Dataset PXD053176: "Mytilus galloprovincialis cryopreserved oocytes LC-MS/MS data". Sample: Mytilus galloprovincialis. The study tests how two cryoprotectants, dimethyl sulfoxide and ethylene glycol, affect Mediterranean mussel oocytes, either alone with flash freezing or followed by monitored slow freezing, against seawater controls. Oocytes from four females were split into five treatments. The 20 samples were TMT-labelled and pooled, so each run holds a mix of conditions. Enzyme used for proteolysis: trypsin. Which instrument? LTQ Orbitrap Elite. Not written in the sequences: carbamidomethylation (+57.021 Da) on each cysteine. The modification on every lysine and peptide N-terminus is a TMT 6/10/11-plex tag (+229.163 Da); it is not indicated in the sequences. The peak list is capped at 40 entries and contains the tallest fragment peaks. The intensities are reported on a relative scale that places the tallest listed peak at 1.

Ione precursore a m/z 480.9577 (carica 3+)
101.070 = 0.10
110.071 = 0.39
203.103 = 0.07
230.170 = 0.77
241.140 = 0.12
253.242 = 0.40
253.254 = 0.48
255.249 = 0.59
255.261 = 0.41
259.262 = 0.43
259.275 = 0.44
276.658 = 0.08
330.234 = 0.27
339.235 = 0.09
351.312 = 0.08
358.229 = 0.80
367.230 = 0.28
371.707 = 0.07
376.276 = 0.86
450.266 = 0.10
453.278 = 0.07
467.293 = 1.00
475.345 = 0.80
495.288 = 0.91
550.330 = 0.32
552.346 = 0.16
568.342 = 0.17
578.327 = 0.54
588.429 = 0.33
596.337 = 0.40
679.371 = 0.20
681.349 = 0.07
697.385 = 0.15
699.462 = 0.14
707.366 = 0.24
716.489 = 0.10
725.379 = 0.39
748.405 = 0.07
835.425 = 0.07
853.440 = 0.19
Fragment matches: 467.29 a2+; 495.29 b2+; 376.28 y1+; 358.23 b1+; 475.35 y2+; 230.17 tag ion; 578.33 b3-H2O+; 596.34 b3+; 725.38 b4+; 110.07 H immonium; 588.43 y3+; 330.23 a1+; 707.37 b4-H2O+; 853.44 b5+; 568.34 a3+; 697.39 a4+; 699.46 y4-NH3+; 101.07 Q immonium; 716.49 y4+; 835.43 b5-H2O+
Proposed peptide: QHTEQLVK 0.99
Modified residues: only the fixed ones
Elemental formula: C58[13C]8H111N15[15N]2O18
Calculated mass: 1439.8502 Da
Precursor mass error: +0.7 ppm
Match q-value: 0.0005
Protein's organism: Mytilus galloprovincialis
Neutral mass: 1439.851 Da
Order not fixed by the main ion series: none